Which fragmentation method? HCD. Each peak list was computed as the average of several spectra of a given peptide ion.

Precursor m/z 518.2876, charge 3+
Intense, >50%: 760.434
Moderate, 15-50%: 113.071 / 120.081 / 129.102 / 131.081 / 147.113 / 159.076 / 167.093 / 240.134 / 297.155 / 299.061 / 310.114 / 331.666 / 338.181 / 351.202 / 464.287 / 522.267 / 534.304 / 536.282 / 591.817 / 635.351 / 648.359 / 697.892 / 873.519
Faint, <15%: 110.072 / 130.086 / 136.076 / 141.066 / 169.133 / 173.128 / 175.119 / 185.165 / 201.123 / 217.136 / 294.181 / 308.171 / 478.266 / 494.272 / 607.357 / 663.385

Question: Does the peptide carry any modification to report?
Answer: Affirmative: carbamidomethylation on H6.

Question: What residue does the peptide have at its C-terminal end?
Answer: Lysine, written K.

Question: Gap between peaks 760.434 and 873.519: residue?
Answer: The residue matching the gap of 113.085 is leucine or isoleucine (L/I), residue mass 113.084.

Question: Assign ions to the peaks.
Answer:
  147.11 y1
  294.18 y2
  351.20 y3
  464.29 y4
  663.39 y6
  760.43 y7
  873.52 y8
  534.30 y9^2+
  591.82 y10^2+
  648.36 y11^2+
  697.89 y12^2+
  159.08 b2
  129.10 y1-18
  130.09 y1-17
  141.07 b2-18
  240.13 b3-18
  331.67 b6-18^2+
  536.28 b10-18^2+
  131.08 a2
  173.13 int. TV-28
  201.12 int. TV
  297.16 int. PAQ
  308.17 int. H(+57.02)I
  310.11 int. DH(+57.02)
  522.27 int. VIDH(+57.02)
  110.07 imm. H
  120.08 imm. F

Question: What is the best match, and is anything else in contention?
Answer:
  GTVIDH(+57.02)IPAQIGFK - probable, 95%

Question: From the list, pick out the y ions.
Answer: y1, y2, y3, y4, y6, y7, y8, y9, y10, y11 and y12.

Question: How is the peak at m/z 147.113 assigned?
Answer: Ion y1 is the peak at m/z 147.113: the last residue (K), charge 1+.